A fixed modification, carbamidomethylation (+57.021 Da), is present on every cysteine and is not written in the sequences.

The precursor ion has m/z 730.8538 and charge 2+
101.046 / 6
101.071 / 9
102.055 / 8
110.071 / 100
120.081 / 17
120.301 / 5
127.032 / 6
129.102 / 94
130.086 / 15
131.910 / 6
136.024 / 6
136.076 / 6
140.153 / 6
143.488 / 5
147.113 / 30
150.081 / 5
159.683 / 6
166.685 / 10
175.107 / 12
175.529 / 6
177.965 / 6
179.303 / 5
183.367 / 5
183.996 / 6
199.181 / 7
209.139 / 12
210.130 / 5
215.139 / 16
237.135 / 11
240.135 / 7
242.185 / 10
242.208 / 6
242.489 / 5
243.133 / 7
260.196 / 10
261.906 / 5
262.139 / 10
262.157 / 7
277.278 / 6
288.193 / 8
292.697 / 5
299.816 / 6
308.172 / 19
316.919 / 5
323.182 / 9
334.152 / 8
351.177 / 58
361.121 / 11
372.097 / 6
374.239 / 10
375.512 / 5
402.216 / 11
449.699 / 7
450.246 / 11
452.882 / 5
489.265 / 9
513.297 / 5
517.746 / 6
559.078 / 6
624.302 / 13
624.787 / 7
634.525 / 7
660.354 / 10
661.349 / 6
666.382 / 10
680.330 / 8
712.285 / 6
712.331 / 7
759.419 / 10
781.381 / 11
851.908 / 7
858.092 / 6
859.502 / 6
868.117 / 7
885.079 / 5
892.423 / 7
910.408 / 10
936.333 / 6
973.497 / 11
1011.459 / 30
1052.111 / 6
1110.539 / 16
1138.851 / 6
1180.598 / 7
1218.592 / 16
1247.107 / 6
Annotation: immonium H 110.071; y1-H2O 129.102; b3 351.177; y1 147.113; y8 1011.459; y9 1110.539; y1-NH3 130.086; y10++ 624.302; b4 450.246; y6 781.381; y7 910.408; y3 374.239; y2 260.196; y2-H2O 242.185; a3 323.182; y4 489.265; b6 680.330; immonium E 102.055; immonium Y 136.076
Sequence: (carb)-GLHVTEYEDNLK
How sure: confident
Modified residues: carbamylation on the N-terminus; Chemical formula: C63H97N17O23; Monoisotopic mass: 1459.6943 Da; Precursor mass error: -0.9 ppm; Source protein: Electron transfer flavoprotein-ubiquinone oxidoreductase, mitochondrial (ETFDH, Q16134); Residues: 429-440; Order taken from the database: G1-L2, Y7-E8

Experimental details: Species: Homo sapiens. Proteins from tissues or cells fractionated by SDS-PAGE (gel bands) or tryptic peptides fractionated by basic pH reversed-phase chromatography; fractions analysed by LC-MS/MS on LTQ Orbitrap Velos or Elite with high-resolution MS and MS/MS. Conditions of this sample: clinical group: histologically normal; time: adult; material: liver; extract: SDS-PAGE gel protein fractionation; method: gel fractionation, LTQ Orbitrap Velos; fraction: 09. Precursor fragmentation: HCD.